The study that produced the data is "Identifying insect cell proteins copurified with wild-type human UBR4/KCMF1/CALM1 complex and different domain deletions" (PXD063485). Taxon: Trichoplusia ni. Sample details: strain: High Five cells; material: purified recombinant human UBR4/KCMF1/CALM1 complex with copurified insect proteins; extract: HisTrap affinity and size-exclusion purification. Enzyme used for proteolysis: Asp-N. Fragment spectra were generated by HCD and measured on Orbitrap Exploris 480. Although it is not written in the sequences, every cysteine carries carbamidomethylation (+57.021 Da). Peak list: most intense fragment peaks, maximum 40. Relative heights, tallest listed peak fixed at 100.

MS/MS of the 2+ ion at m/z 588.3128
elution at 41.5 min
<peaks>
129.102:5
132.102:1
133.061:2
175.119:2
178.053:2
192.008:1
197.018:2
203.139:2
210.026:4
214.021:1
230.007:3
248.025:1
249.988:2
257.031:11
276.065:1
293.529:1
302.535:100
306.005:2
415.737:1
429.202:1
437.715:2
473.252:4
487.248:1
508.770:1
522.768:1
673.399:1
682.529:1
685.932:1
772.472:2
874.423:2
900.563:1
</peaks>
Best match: DCKVRSQVAL
Estimated confidence: probable, 90%
Mods: only the fixed ones; Formula: C48H86N16O16S; Precursor error: -1.5 ppm; Explained intensity: 10%; Cleavages seen: 6 of 9; Protein match: 60S ribosomal protein L44 (LOC113497181, A0A7E5VVU2); Position in protein: 74-83; Taxon: Trichoplusia ni; Observed mass: 1174.611 Da; Termini: one end was not made by the enzyme
Peak assignments: {"y7": 772.472, "b7": 874.423, "b7^2": 437.715, "y2": 203.139, "b2": 276.065, "b7-NH3^2": 429.202, "y8": 900.563, "b9^2": 522.768, "b8^2": 487.248, "y6": 673.399, "y1": 132.102}